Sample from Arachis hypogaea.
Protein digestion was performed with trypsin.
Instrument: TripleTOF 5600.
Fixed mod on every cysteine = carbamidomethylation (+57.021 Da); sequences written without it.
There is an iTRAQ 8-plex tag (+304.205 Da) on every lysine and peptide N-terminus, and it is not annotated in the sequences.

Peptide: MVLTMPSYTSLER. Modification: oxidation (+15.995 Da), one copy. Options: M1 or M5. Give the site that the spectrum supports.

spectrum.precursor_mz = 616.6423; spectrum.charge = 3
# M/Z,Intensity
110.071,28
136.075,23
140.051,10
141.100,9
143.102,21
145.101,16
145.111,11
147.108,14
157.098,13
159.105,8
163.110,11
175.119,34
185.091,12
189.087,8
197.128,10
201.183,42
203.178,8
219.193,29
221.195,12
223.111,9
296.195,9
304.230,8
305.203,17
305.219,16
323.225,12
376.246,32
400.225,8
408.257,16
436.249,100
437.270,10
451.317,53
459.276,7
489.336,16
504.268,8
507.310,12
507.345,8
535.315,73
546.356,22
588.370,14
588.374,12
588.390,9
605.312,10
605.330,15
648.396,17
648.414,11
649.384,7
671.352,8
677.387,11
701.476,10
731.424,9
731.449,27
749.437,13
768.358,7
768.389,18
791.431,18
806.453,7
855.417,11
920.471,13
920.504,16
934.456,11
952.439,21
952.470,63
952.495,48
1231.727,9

Modification site M5, peptide MVLTM[+15.9949]PSYTSLER. Agreement with b1 at 436.249, b2 at 535.315 and b3 at 648.414 is found for M5 but not for M1.

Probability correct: 99%
Labelled peaks: imm(Y) 136.08 | y1 175.12 | y3-NH3 400.23 | a1 408.26 | b1 436.25 | y4 504.27 | b2 535.32 | y5 605.33 | b3 648.41 | b4-H2O 731.45 | y6 768.39 | y7 855.42 | y8-H2O 934.46 | y8 952.47